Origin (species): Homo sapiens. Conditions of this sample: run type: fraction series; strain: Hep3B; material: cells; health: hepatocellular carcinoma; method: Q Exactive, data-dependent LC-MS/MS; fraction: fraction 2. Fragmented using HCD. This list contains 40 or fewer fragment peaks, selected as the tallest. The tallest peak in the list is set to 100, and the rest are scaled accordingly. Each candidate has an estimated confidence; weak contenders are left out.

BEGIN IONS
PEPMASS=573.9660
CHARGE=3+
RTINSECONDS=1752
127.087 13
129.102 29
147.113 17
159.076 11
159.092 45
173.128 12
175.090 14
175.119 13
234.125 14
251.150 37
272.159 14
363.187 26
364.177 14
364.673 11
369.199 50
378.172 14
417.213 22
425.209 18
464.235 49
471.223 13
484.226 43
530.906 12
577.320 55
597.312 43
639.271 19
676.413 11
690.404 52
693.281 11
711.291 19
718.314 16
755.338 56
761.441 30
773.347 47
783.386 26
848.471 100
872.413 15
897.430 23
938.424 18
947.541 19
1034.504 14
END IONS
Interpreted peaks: 147.113: y1 +K | 363.187: y3 +SE | 464.235: y4 +T | 577.320: y5 +L | 690.404: y6 +L | 761.441: y7 +A | 848.471: y8 +S | 947.541: y9 +V | 773.347: b7 | 872.413: b8 +V | 129.102: y1-H2O | 755.338: b7-H2O | 378.172: b7-H2O++ | 471.223: b9-H2O++ | 175.090: a2 | 159.076: int(SA) | 272.159: int(SAL)
Top hit: AMKEDPTVSALLTSEK, 0.99
Formula: C73H126N18O27S | Theoretical neutral mass: 1718.8761 Da | Error: +0.1 ppm | Explained intensity: 53% | Protein match: Glutathione S-transferase omega-1 (GSTO1, P78417) | Observed mass: 1718.876 Da